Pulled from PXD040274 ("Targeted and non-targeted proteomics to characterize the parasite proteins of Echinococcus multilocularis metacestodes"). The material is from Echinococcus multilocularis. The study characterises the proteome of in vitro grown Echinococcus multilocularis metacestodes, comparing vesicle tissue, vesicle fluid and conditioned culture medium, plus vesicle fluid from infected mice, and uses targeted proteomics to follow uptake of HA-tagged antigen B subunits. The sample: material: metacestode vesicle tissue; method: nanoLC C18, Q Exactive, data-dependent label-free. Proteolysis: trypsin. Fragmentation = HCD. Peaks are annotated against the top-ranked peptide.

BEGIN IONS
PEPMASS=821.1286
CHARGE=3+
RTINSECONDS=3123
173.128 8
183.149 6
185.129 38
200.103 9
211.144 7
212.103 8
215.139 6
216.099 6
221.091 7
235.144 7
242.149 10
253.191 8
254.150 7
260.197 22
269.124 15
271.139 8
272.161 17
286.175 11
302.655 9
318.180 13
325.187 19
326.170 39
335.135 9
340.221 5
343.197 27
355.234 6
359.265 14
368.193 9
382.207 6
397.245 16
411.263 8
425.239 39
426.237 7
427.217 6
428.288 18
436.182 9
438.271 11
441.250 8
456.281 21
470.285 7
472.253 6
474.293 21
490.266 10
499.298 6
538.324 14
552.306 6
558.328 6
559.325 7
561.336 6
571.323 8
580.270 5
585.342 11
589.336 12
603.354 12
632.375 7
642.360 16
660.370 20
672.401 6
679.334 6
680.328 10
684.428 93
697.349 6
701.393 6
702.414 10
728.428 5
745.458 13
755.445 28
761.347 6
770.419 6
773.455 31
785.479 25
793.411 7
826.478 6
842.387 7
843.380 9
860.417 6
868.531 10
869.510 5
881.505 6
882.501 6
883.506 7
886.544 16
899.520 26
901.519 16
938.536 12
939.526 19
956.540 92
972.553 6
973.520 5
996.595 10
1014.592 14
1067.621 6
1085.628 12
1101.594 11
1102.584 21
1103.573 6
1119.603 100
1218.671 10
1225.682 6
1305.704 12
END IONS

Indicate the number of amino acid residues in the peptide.
25 residues.

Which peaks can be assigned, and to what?
260.197 (y2), 359.265 (y3), 474.293 (y4), 684.428 (y6), 785.479 (y7), 899.520 (y8), 956.540 (y9), 1119.603 (y10), 1218.671 (y11), 1305.704 (y12), 185.129 (b2), 286.175 (b3), 343.197 (b4), 456.281 (b5), 603.354 (b6), 660.370 (b7), 773.455 (b8), 886.544 (b9), 1014.592 (b11), 1085.628 (b12), 881.505 (y8-H2O), 882.501 (y8-NH3), 938.536 (y9-H2O), 1101.594 (y10-H2O), 1102.584 (y10-NH3), 325.187 (b4-H2O), 438.271 (b5-H2O), 585.342 (b6-H2O), 642.360 (b7-H2O), 755.445 (b8-H2O), 868.531 (b9-H2O), 996.595 (b11-H2O), 1067.621 (b12-H2O), 1225.682 (b14-H2O), 428.288 (a5), 632.375 (a7), 745.458 (a8), 183.149 (int(PL-CO)), 200.103 (int(AGA)), 211.144 (int(PL)), 215.139 (int(LT)), 216.099 (int(NT)), 221.091 (int(YG)), 242.149 (int(IAG)), 254.150 (int(LTG-H2O)), 271.139 (int(AGAA)), 272.161 (int(LTG)), 318.180 (int(GLF)), 326.170 (int(PLD)), 335.135 (int(YGN)), 355.234 (int(GIIA)), 425.239 (int(PLDV)), 426.237 (int(NTPL)), 427.217 (int(TPLD)), 436.182 (int(YGNT)), 538.324 (int(PLDVI)), 883.506 (y8-NH3+i)

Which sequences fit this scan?
ALTGLFGIIAGAASVYGNTPLDVIK (confidence 99%)

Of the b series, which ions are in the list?
b2, b3, b4, b5, b6, b7, b8, b9, b11 and b12.

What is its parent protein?
Citrate transport protein (EmuJ_000902600, A0A068YA31), residues 211 to 235.

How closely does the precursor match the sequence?
The computed m/z is 821.1282; the error is therefore +0.5 ppm.

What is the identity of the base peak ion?
Ion: y10. m/z: 1119.603. Corresponds to the last 10 residues (YGNTPLDVIK), charge 1+.